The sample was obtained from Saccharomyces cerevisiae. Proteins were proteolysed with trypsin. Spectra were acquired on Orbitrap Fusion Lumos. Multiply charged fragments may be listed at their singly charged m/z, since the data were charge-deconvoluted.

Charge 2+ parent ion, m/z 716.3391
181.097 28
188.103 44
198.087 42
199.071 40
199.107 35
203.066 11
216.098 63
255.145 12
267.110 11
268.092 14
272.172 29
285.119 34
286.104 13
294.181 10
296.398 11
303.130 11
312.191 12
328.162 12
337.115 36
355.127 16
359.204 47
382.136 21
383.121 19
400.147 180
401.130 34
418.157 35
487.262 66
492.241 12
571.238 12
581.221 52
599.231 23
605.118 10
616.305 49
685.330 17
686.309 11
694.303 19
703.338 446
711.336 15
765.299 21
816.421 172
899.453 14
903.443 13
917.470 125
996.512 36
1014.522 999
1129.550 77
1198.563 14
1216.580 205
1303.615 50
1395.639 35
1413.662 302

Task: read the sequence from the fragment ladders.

A precursor at m/z 716.3391 with charge 2+ means a neutral mass of 1430.664 Da.

y series (read from the C-terminus; start 19.018, water plus a proton):
y2 272.172: +253.154 = a gap that fits P + R (order open)
y3 359.204: +87.032 = S
y4 487.262: +128.058 = Q
y5 616.305: +129.043 = E
y6 703.338: +87.033 = S
y7 816.421: +113.083 = L/I
y8 917.470: +101.049 = T
y9 1014.522: +97.052 = P
y10 1129.550: +115.028 = D
y11 1216.580: +87.030 = S
y12 1303.615: +87.035 = S
Last y ion to MH+: 128.06 = Q

b series, N-terminal end first, starting from the mass of a proton (1.007):
b2 216.098: +215.091 = a gap that fits N + T, or Q + S (order open)
b3 303.130: +87.032 = S
b4 418.157: +115.027 = D

The steps fix QSSDPTLSEQS[253.154 Da], where a mass stands for residues that they leave open. I and L are not distinguished.

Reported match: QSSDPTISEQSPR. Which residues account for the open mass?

- PR: calculated 253.154, observed 253.154
Calculated mass 1430.664 Da; observed 1430.664 Da.

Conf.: very high, 99%
Matched peaks: 181.097 [int PT-H2O] | 188.103 [a2] | 198.087 [b2-H2O] | 199.071 [b2-NH3] | 199.107 [int PT] | 203.066 [int SD] | 216.098 [b2] | 255.145 [y2-NH3] | 272.172 [y2] | 285.119 [b3-H2O] | 286.104 [b3-NH3] | 294.181 [int PTI-H2O] | 303.130 [b3] | 312.191 [int PTI] | 359.204 [y3] | 400.147 [b4-H2O] | 401.130 [b4-NH3] | 418.157 [b4] | 487.262 [y4] | 599.231 [b6-NH3] | 616.305 [y5] | 685.330 [y6-H2O] | 686.309 [y6-NH3] | 703.338 [y6] | 711.336 [b7-H2O] | 816.421 [y7] | 899.453 [y8-H2O] | 917.470 [y8] | 996.512 [y9-H2O] | 1014.522 [y9] | 1129.550 [y10] | 1198.563 [y11-H2O] | 1216.580 [y11] | 1303.615 [y12]